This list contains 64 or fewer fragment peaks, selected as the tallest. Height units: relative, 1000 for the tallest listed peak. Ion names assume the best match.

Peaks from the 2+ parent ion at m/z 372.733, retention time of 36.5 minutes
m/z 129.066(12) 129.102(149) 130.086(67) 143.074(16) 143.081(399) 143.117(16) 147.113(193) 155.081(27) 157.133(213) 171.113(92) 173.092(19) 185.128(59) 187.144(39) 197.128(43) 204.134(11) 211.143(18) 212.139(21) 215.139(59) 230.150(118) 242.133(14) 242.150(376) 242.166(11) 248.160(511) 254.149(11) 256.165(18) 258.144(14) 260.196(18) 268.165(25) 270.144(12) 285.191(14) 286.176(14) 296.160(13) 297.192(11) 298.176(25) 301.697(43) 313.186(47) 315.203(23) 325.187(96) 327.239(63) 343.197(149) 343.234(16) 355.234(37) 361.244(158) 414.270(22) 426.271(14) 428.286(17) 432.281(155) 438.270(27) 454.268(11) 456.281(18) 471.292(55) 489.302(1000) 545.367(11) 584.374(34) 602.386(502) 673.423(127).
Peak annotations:
y1	147.113
y2	248.160
y3	361.244
y4	432.281
y5	489.302
y6	602.386
y6 2+	301.697
y7	673.423
b2	143.081
b3	256.165
b4	313.186
y1-H2O	129.102
y1-NH3	130.086
y2-H2O	230.150
y3-H2O	343.234
y4-H2O	414.270
y5-H2O	471.292
y6-H2O	584.374
a4	285.191
internal GA	129.066
internal IG-CO	143.117
internal AI-CO	157.133
internal IG	171.113
internal AI	185.128
internal LT-CO	187.144
internal LT-H2O	197.128
internal LT	215.139
internal AIG	242.150
internal ALT-H2O	268.165
internal ALT	286.176
internal GALT	343.197
internal IGAL	355.234
ID: AAIGALTK
Chance of being right: 0.99
PTMs: none
Calculated monoisotopic mass: 743.4541 Da
Bond coverage: 7 of 7
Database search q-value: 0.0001

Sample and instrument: The sample originates from Marchantia polymorpha. Digestion enzyme: trypsin. The peptide ions were fragmented by HCD; the mass spectrometer was Orbitrap Exploris 480.